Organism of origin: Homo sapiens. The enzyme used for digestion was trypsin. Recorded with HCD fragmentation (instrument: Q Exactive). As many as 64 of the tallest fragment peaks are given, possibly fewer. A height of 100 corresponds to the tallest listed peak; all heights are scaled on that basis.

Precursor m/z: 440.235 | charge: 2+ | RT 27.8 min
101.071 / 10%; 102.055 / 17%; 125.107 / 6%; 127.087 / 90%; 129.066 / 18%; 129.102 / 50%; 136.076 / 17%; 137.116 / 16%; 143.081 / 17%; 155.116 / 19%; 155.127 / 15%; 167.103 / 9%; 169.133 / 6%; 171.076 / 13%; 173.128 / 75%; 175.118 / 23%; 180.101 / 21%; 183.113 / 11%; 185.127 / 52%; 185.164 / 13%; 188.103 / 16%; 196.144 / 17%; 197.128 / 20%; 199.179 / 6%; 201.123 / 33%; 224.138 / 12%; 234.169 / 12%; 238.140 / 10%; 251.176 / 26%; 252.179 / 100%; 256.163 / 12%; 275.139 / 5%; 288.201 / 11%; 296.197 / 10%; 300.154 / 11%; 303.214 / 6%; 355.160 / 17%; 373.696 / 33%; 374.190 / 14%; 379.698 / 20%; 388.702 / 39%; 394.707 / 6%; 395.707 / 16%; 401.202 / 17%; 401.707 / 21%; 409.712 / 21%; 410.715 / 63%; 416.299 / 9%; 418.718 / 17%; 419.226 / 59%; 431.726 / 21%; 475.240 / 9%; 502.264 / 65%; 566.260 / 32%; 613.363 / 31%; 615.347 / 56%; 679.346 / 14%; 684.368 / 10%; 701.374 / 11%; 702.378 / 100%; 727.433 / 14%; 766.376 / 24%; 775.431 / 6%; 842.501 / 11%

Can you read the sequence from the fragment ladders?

Converting the precursor at m/z 440.235 (2+) to neutral mass gives 878.455 Da.

In the y series, reading runs from the C-terminus and begins at water plus a proton (19.018):
y1 185.127: +166.109 = R(+10.01)
y2 256.163: +71.036 = A
y3 419.226: +163.063 = Y
y4 566.260: +147.034 = M(+15.99)
y5 679.346: +113.086 = L/I
y6 766.376: +87.030 = S
Gap from the last y ion to MH+: 113.09 = L/I

Peptide match LSLM(+15.99)YAR(+10.01); calc. mass 878.456 Da. The mass differences alone cannot distinguish L from I.

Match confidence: 99%
Assignments: Imm-Y (136.076), a2 (173.128), b2-H2O (183.113), y1 (185.127), b2 (201.123), y2 (256.163), b3-H2O (296.197), y3 (419.226), precursor-NH3^2+ (431.726), y4-CH4SO (502.264), y4 (566.260), y5-CH4SO (615.347), y5 (679.346), y6-CH4SO (702.378), y6 (766.376)